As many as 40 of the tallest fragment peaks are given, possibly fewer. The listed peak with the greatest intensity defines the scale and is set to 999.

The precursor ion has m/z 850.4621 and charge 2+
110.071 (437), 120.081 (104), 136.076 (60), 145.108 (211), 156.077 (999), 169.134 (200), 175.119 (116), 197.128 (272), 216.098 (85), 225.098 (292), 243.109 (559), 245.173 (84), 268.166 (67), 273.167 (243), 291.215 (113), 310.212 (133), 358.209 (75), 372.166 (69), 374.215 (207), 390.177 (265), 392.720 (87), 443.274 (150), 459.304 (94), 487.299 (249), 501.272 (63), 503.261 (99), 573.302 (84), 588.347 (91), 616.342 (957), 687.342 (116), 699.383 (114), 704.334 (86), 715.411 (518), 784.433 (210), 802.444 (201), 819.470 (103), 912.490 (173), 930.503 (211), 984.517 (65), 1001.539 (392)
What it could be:
1. [iTRAQ4plex]-QTLEVSQAPVIFSH | almost certain
Formula: C74[13C]3H122N19[15N]O23
Error: +2.0 ppm
Share of listed intensity explained: 88%
Cleavages seen: 12 of 13
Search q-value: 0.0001
Cleavage: one end was not made by the enzyme
Fragment annotation:
110.071 437 imm(H)
120.081 104 imm(F)
136.076 60 unknown
145.108 211 whole tag
156.077 999 y1
169.134 200 int(PV-CO)
175.119 116 unknown
197.128 272 int(PV)
216.098 85 int(SQ)
225.098 292 y2-H2O
243.109 559 y2
245.173 84 a1
268.166 67 int(APV)
273.167 243 b1
291.215 113 unknown
310.212 133 int(PVI)
358.209 75 unknown
372.166 69 y3-H2O
374.215 207 b2
390.177 265 y3
392.720 87 unknown
443.274 150 unknown
459.304 94 a3
487.299 249 b3
501.272 63 unknown
503.261 99 y4
573.302 84 unknown
588.347 91 a4
616.342 957 b4
687.342 116 unknown
699.383 114 y6
704.334 86 unknown
715.411 518 b5
784.433 210 b6-H2O
802.444 201 b6
819.470 103 unknown
912.490 173 b7-H2O
930.503 211 b7
984.517 65 b8-NH3
1001.539 392 b8

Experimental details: Organism: Mus musculus. Recorded for this sample: material: sperm; itraq mix: Cmtm4 knockout and wild type. The protease used was trypsin. These spectra were measured on Q Exactive.